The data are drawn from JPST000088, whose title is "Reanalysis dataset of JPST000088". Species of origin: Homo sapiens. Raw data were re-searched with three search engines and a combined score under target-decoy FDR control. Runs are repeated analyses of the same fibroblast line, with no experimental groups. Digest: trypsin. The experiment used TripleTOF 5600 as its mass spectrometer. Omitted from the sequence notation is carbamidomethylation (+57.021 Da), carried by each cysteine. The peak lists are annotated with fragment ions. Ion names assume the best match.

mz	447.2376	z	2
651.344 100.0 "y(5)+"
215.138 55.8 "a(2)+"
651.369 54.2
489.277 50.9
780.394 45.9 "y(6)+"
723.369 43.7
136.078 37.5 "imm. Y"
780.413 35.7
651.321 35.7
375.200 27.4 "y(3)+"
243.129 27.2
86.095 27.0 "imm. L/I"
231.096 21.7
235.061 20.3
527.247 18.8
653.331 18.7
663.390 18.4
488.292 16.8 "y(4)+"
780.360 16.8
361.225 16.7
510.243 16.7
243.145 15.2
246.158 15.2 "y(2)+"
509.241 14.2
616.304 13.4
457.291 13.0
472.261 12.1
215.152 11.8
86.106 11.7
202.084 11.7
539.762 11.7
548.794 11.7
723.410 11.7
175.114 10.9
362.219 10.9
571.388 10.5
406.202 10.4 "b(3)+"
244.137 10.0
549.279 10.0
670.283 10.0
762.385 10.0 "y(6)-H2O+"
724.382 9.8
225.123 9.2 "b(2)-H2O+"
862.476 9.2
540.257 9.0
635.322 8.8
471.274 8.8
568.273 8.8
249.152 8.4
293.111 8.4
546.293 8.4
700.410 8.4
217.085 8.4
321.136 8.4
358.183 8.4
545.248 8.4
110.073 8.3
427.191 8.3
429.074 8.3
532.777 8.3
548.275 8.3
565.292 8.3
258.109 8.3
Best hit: IEYIEAR (confidence 98%)
Modified residues: none
Formula: C40H64N10O13
Explained intensity: 31%
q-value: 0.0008
Source protein: Protein BRICK1 (BRK1, Q8WUW1)
Location: 61-67
Protein's organism: Homo sapiens
Precursor neutral mass: 892.461 Da
Residues whose order the peaks leave open: A6-R7